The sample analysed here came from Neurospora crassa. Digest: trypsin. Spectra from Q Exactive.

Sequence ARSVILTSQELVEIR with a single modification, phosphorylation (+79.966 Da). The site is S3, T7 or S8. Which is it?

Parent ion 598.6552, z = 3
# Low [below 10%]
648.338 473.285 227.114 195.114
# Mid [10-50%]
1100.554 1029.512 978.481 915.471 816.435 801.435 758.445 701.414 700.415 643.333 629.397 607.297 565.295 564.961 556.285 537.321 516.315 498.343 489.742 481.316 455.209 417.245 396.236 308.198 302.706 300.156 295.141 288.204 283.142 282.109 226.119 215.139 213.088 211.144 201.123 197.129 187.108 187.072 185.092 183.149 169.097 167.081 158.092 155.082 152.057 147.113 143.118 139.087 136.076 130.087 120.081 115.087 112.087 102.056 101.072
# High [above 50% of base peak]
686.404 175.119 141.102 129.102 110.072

Localized to S3: ARS[Phospho]VILTSQELVEIR. S3, not T7, is consistent with b5 at 607.297 and y12²⁺ at 700.415. Take b5 at 607.297 and y12²⁺ at 700.415: this evidence fits S3 and not S8.

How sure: strong
What each peak is:
101.072  imm. Q
102.056  imm. E
112.087  imm. R-NH3
158.092  y1-NH3
175.119  y1
288.204  y2
396.236  b4-H3PO4
417.245  y3
516.315  y4
607.297  b5
629.397  y5
700.415  y12²⁺
758.445  y6